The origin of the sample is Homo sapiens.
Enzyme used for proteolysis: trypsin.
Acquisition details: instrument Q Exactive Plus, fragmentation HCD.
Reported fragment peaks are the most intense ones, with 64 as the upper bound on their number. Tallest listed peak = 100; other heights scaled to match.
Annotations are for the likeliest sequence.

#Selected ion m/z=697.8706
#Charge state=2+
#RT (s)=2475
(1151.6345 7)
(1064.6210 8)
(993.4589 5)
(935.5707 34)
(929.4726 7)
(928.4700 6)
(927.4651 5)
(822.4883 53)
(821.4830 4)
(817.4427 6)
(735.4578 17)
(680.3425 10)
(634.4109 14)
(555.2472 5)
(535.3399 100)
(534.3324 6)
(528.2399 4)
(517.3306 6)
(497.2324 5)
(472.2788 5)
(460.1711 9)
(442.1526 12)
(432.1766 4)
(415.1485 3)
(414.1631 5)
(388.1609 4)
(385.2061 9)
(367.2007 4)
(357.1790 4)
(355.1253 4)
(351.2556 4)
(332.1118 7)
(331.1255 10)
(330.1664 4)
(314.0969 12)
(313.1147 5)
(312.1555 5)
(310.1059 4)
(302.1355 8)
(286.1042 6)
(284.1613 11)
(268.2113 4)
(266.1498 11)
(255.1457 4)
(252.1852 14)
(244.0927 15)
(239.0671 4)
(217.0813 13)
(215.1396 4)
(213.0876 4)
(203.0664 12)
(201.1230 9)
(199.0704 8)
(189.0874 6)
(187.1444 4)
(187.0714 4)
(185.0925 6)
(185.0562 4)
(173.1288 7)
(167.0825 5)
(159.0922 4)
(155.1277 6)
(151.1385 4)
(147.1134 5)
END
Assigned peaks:
ion	m/z
y(1) +K[+4.0251]	151.1385
y(2) +T	252.1852
y(3) +V	351.2556
y(5) +PS	535.3399
y(6) +V	634.4109
y(7) +T	735.4578
y(8) +S	822.4883
y(9) +L	935.5707
y(10) +E	1064.6210
y(11) +S	1151.6345
b(3) +GAD	244.0927
b(4) +S	331.1255
b(5) +E	460.1711
y(5)-H2O	517.3306
b(4)-H2O	313.1147
b(5)-H2O	442.1526
b(6)-H2O	555.2472
a(5)	432.1766
int PS-H2O	167.0825
int LS-CO	173.1288
int DS-H2O	185.0562
int PS	185.0925
int AD	187.0714
int ST	189.0874
int SE-H2O	199.0704
int LS	201.1230
int DS	203.0664
int SE	217.0813
int VPS-H2O	266.1498
int VPS	284.1613
int SEL-H2O	312.1555
int DSE-H2O	314.0969
int SEL	330.1664
int DSE	332.1118
int STVP	385.2061
Best hit: GADSELSTVPSVTK[+4.0251]
Probability: 0.99
Mods: a SILAC label on K14; Monoisotopic mass: 1393.7238 Da; Explained intensity: 76%; Bonds covered: 10 of 13; Protein: 28S rRNA (cytosine(4447)-C(5))-methyltransferase (NOP2, P46087); Residues: 656-669